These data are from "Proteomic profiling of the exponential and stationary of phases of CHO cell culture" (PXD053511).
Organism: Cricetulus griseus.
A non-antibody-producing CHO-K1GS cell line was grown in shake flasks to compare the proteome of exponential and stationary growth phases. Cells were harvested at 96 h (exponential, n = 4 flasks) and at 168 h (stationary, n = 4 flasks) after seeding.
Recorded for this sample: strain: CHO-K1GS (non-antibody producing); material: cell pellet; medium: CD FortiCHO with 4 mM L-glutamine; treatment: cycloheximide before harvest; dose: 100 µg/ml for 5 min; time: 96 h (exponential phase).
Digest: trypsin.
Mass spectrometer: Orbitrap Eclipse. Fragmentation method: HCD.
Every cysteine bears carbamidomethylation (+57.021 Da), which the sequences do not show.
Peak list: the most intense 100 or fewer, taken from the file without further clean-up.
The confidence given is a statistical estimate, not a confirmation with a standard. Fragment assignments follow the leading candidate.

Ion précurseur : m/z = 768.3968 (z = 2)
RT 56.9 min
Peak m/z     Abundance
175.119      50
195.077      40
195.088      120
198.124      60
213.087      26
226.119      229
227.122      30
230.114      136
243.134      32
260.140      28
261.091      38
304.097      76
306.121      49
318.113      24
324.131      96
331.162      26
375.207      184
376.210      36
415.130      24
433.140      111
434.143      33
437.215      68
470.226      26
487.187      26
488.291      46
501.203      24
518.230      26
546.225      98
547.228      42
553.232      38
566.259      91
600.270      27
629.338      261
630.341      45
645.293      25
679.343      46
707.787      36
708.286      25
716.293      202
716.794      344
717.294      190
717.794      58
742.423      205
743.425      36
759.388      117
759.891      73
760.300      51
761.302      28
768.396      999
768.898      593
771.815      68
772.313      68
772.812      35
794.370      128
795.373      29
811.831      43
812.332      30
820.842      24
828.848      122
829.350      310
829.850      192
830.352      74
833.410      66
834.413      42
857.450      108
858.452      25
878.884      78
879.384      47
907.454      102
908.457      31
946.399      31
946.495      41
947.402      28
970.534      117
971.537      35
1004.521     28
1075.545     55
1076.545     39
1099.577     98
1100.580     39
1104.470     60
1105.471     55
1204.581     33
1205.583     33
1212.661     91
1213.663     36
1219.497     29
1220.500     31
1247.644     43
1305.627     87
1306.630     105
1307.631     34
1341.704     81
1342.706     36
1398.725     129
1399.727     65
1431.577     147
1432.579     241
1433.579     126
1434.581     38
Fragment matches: 175.12 = y1, 195.09 = b2, 226.12 = int PGA, 227.12 = int PGA M+1, 306.12 = b3-H2O, 324.13 = b3, 437.22 = b4, 566.26 = b5, 629.34 = y6, 630.34 = y6 M+1, 679.34 = b6, 742.42 = y7, 743.43 = y7 M+1, 759.39 = precursor-H2O 2+, 759.89 = precursor-H2O 2+ M+1, 768.40 = precursor 2+, 768.90 = precursor 2+ M+1, 794.37 = b7, 795.37 = b7 M+1, 857.45 = y8, 858.45 = y8 M+1, 907.45 = b8, 908.46 = b8 M+1, 970.53 = y9, 971.54 = y9 M+1, 1099.58 = y10, 1100.58 = y10 M+1, 1212.66 = y11, 1213.66 = y11 M+1, 1341.70 = y12, 1342.71 = y12 M+1, 1398.73 = y13, 1399.73 = y13 M+1
Plausible peptides:
- HGELELDIPGAQTR (99%)
Modified residues: none
Error: +3.3 ppm
Intensity explained: 48%
Backbone bonds with an ion: 9 of 13
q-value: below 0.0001
Observed mass: 1534.779 Da
Probable second peptide in the scan: DGMELVPQPDDGTSVCQCHR [z=3] - 304.10 = b3, 433.14 = b4, 546.23 = b5, 600.27 = y4, 645.29 = b6, 760.30 = y5, 946.40 = y7, 1104.47 = y9, 1219.50 = y10, 1431.58 = y12